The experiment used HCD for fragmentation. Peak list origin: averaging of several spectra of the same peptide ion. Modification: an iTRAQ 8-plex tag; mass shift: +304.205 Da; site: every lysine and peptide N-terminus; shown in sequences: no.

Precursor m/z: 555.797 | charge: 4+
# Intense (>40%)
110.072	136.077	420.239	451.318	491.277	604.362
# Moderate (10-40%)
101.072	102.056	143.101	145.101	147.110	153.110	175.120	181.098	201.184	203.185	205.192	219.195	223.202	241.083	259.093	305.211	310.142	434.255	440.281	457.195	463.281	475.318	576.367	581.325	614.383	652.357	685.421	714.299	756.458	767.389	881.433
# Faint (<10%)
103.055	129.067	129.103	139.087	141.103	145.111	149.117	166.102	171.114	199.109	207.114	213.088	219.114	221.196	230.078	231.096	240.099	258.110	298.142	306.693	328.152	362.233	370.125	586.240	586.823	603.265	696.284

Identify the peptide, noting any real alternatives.
DALPTEEEQFAAYK
Confidence: 99%

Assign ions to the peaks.
451.318 (y1), 614.383 (y2), 685.421 (y3), 756.458 (y4), 420.239 (b1), 491.277 (b2), 604.362 (b3), 463.281 (a2), 576.367 (a3), 171.114 (int(PT-CO)), 181.098 (int(PT-H2O)), 199.109 (int(PT)), 213.088 (int(TE-H2O)), 219.114 (int(FA)), 231.096 (int(TE)), 240.099 (int(EQ-H2O)), 241.083 (int(EE-H2O)), 258.110 (int(EQ)), 259.093 (int(EE)), 310.142 (int(PTE-H2O)), 328.152 (int(PTE)), 457.195 (int(PTEE)), 586.240 (int(PTEEE)), 714.299 (int(PTEEEQ)), 101.072 (imm Q), 102.056 (imm E), 136.077 (imm Y), 305.211 (tag ion)

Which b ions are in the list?
b1, b2 and b3.

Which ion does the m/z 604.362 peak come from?
The ion b3 accounts for m/z 604.362: the first 3 residues (DAL), charge 1+.

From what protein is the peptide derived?
Phosphoenolpyruvate-protein phosphotransferase (ptsI, P08839), residues 305 to 318.